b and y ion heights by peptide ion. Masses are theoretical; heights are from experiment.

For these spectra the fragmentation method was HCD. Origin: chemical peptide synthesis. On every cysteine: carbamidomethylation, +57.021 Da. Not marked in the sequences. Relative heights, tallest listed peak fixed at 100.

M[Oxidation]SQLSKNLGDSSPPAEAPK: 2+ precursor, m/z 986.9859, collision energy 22
	(244.166 : 50) y2
	(709.388 : 100) y7
	(883.452 : 100) y9
	(1055.500 : 50) y11
	(1090.520 : 100) b10
	(1264.584 : 50) b12
	(1282.627 : 50) y13

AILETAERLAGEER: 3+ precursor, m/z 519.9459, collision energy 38
	(175.119 : 2) y1
	(185.128 : 19) b2
	(298.213 : 2) b3
	(304.162 : 4) y2
	(415.728 : 2) y7^2
	(515.767 : 3) y9^2
	(561.263 : 8) y5
	(566.291 : 32) y10^2
	(630.813 : 40) y11^2
	(687.355 : 100) y12^2
	(743.897 : 3) y13^2

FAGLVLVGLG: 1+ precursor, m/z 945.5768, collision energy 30
	(189.123 : 4) y2
	(219.113 : 9) b2
	(246.145 : 7) y3
	(276.134 : 47) b3
	(345.213 : 6) y4
	(389.218 : 73) b4
	(458.297 : 7) y5
	(488.287 : 100) b5
	(557.366 : 2) y6
	(601.371 : 56) b6
	(700.439 : 9) b7
	(757.461 : 12) b8
	(870.545 : 2) b9

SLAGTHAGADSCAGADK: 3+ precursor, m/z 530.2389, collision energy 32
	(147.113 : 8) y1
	(201.123 : 37) b2
	(262.140 : 13) y2
	(272.160 : 2) b3
	(333.177 : 4) y3
	(390.198 : 12) y4
	(461.235 : 10) y5
	(580.243 : 27) y12^2
	(621.266 : 6) y6
	(630.767 : 6) y13^2
	(659.278 : 17) y14^2
	(664.288 : 2) b15^2
	(694.797 : 100) y15^2
	(708.298 : 12) y7
	(751.339 : 3) y16^2
	(823.325 : 8) y8
	(894.362 : 4) y9
	(951.384 : 34) y10
	(1022.421 : 25) y11
	(1159.480 : 2) y12

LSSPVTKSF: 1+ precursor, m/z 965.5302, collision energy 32
	(201.123 : 10) b2
	(253.118 : 8) y2
	(288.155 : 13) b3
	(381.213 : 74) y3
	(385.208 : 59) b4
	(482.261 : 95) y4
	(484.277 : 32) b5
	(585.324 : 28) b6
	(678.382 : 100) y6
	(713.419 : 27) b7
	(765.414 : 26) y7
	(800.451 : 65) b8
	(852.446 : 8) y8

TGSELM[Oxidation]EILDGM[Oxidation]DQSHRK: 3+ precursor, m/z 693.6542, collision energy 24
	(147.113 : 10) y1
	(159.076 : 38) b2
	(246.108 : 21) b3
	(328.185 : 10) y5^2
	(375.151 : 21) b4
	(487.727 : 23) y8^2
	(488.235 : 18) b5
	(545.241 : 13) y9^2
	(601.783 : 28) y10^2
	(655.363 : 5) y5
	(658.325 : 28) y11^2
	(722.846 : 54) y12^2
	(796.364 : 100) y13^2
	(852.906 : 95) y14^2
	(877.397 : 3) b8
	(917.426 : 31) y7
	(960.943 : 54) y16^2
	(974.447 : 8) y8
	(989.454 : 26) y17^2
	(1105.508 : 3) b10

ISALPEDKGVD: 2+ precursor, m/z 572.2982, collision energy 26
	(134.045 : 2) y1
	(201.123 : 8) b2
	(272.160 : 31) b3
	(380.180 : 13) y7^2
	(385.245 : 12) b4
	(418.230 : 2) y4
	(436.722 : 3) y8^2
	(533.257 : 3) y5
	(662.299 : 2) y6
	(759.352 : 100) y7
	(872.436 : 7) y8
	(911.483 : 3) b9
	(943.473 : 11) y9
	(1010.552 : 2) b10
	(1030.505 : 9) y10

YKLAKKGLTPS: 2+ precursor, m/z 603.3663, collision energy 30
	(203.103 : 100) y2
	(292.166 : 33) b2
	(304.150 : 10) y3
	(405.250 : 13) b3
	(457.787 : 8) y9^2
	(476.287 : 6) b4
	(502.319 : 15) b9^2
	(521.835 : 23) y10^2
	(550.845 : 7) b10^2
	(602.351 : 8) y6
	(604.382 : 3) b5
	(730.446 : 10) y7
	(732.477 : 3) b6
	(801.483 : 21) y8
	(902.582 : 9) b8
	(914.567 : 46) y9
	(1003.630 : 45) b9

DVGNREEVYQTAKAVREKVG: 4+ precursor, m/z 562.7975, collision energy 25
	(215.103 : 11) b2
	(400.680 : 3) b7^2
	(450.215 : 2) b8^2
	(450.589 : 5) y12^3
	(479.296 : 2) y9^2
	(483.612 : 2) y13^3
	(529.819 : 8) y10^2
	(531.746 : 1) b9^2
	(593.849 : 9) y11^2
	(659.689 : 3) y17^3
	(675.380 : 13) y12^2
	(678.696 : 100) y18^3
	(711.719 : 1) y19^3
	(724.915 : 2) y13^2
	(800.353 : 4) b7
	(899.422 : 5) b8

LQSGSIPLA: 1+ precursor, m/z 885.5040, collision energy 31
	(203.139 : 7) y2
	(242.150 : 48) b2
	(300.192 : 100) y3
	(329.182 : 12) b3
	(386.203 : 6) b4
	(413.276 : 11) y4
	(473.235 : 28) b5
	(586.320 : 15) b6
	(683.372 : 4) b7

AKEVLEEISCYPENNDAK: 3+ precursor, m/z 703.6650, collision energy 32
	(147.113 : 4) y1
	(200.139 : 4) b2
	(218.150 : 9) y2
	(329.182 : 3) b3
	(333.177 : 1) y3
	(394.183 : 22) y7^2
	(400.213 : 1) b7^2
	(428.250 : 4) b4
	(447.220 : 4) y4
	(456.755 : 1) b8^2
	(475.714 : 4) y8^2
	(500.271 : 2) b9^2
	(541.334 : 5) b5
	(561.263 : 13) y5
	(670.377 : 6) b6
	(690.305 : 9) y6
	(710.345 : 3) b12^2
	(787.358 : 100) y7
	(799.420 : 19) b7
	(912.504 : 10) b8
	(950.421 : 15) y8
	(999.536 : 3) b9
	(1110.452 : 6) y9
	(1159.566 : 5) b10
	(1197.484 : 6) y10
	(1322.630 : 1) b11

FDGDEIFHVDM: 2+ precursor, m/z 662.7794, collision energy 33
	(150.058 : 21) y1
	(263.103 : 100) b2
	(265.085 : 21) y2
	(320.124 : 20) b3
	(364.154 : 4) y3
	(435.151 : 18) b4
	(481.206 : 2) b8^2
	(501.213 : 75) y4
	(503.221 : 2) y8^2
	(564.194 : 9) b5
	(648.281 : 43) y5
	(677.278 : 6) b6
	(761.365 : 16) y6
	(824.346 : 2) b7
	(890.408 : 14) y7
	(961.405 : 6) b8
	(1005.435 : 6) y8
	(1060.473 : 3) b9
	(1062.456 : 41) y9
	(1175.500 : 3) b10
	(1177.483 : 30) y10

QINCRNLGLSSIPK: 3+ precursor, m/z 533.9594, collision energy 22
	(147.113 : 5) y1
	(242.150 : 15) b2
	(244.166 : 46) y2
	(266.160 : 5) y5^2
	(322.703 : 5) y6^2
	(351.213 : 3) y7^2
	(356.193 : 5) b3
	(357.250 : 2) y3
	(393.687 : 5) b6^2
	(407.755 : 5) y8^2
	(444.282 : 10) y4
	(450.229 : 13) b7^2
	(478.740 : 5) b8^2
	(531.314 : 59) y5
	(535.282 : 5) b9^2
	(542.827 : 11) y10^2
	(622.843 : 20) y11^2
	(644.398 : 23) y6
	(678.856 : 3) b12^2
	(679.864 : 100) y12^2
	(701.419 : 75) y7
	(727.383 : 3) b13^2
	(736.406 : 10) y13^2
	(814.503 : 5) y8
	(928.546 : 2) y9

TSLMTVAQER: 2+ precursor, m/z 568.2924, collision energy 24
	(175.119 : 4) y1
	(189.087 : 22) b2
	(302.171 : 33) b3
	(304.162 : 6) y2
	(352.190 : 1) y6^2
	(417.711 : 3) y7^2
	(432.220 : 13) y3
	(433.212 : 13) b4
	(474.253 : 15) y8^2
	(503.257 : 56) y4
	(517.769 : 2) y9^2
	(534.259 : 6) b5
	(602.326 : 41) y5
	(633.328 : 4) b6
	(703.373 : 100) y6
	(704.365 : 31) b7
	(834.414 : 70) y7
	(947.498 : 28) y8
	(1034.530 : 3) y9